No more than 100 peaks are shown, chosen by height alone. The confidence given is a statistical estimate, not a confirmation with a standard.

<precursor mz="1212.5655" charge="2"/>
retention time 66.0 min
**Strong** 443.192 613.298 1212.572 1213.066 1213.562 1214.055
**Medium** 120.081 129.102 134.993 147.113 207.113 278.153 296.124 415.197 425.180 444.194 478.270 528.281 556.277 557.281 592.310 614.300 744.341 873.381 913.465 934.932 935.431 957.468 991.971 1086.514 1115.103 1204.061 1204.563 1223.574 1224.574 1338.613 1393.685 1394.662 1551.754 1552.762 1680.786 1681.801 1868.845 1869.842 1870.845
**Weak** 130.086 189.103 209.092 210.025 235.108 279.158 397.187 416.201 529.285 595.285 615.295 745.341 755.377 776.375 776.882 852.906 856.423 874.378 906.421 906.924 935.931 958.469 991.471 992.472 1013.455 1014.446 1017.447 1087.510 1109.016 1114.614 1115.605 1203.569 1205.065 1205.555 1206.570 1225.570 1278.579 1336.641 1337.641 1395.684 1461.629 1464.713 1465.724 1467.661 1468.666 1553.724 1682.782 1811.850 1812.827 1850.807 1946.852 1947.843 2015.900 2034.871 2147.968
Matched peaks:
* 147.11 = y1
* 278.15 = y2
* 478.27 = y4
* 592.31 = y5
* 755.38 = y6
* 856.42 = y7
* 957.47 = y8
* 1086.51 = y9
* 1223.57 = y10
* 1336.64 = y11
* 1393.69 = y12
* 1464.71 = y13
* 1551.75 = y14
* 776.38 = y14++
* 1680.79 = y15
* 1811.85 = y16
* 906.42 = y16++
* 1868.85 = y17
* 934.93 = y17++
* 991.47 = y18++
* 209.09 = b2
* 296.12 = b3
* 443.19 = b4
* 556.28 = b5
* 613.30 = b6
* 744.34 = b7
* 873.38 = b8
* 1338.61 = b13
* 1467.66 = b14
* 1946.85 = b18
* 1017.45 = b19++
* 129.10 = y1-H2O
* 130.09 = y1-NH3
* 425.18 = b4-H2O
* 595.29 = b6-H2O
* 2015.90 = b19-H2O
* 415.20 = a4
* 528.28 = a5
* 1203.57 = precursor-H2O++
* 1204.06 = precursor-NH3++
* 207.11 = int(SF-CO)
* 235.11 = int(SF)
* 120.08 = imm F
* 279.16 = y2 13C
* 416.20 = a4 13C
* 444.19 = b4 13C
* 529.29 = a5 13C
* 557.28 = b5 13C
* 614.30 = b6 13C
* 745.34 = b7 13C
* 776.88 = y14++ 13C
* 874.38 = b8 13C
* 935.43 = y17++ 13C
* 935.93 = y17++ 13C2
* 958.47 = y8 13C
* 1087.51 = y9 13C
* 1204.56 = precursor-NH3++ 13C
* 1205.07 = precursor-NH3++ 13C2
* 1224.57 = y10 13C
* 1225.57 = y10 13C2
* 1337.64 = y11 13C
* 1465.72 = y13 13C
* 1468.67 = b14 13C
* 1552.76 = y14 13C
* 1681.80 = y15 13C
* 1869.84 = y17 13C
* 1870.85 = y17 13C2
* 1947.84 = b18 13C
Best hit: (pyro)-QPSFIGMESAGIHETTYNSIMK - 0.99
Elemental formula: C106H162N26O35S2 | Precursor mass error: +1.1 ppm

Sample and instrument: Organism of origin: Homo sapiens. Conditions of this sample: run type: fraction series; material: ureter tissue; clinical group: healthy; extract: whole tissue protein extract, OFFGel isoelectric focusing prefractionation, tryptic digest; method: Q Exactive, 120 min reversed-phase gradient, DDA; fraction: OFFGel fraction 10. Fragmented by HCD.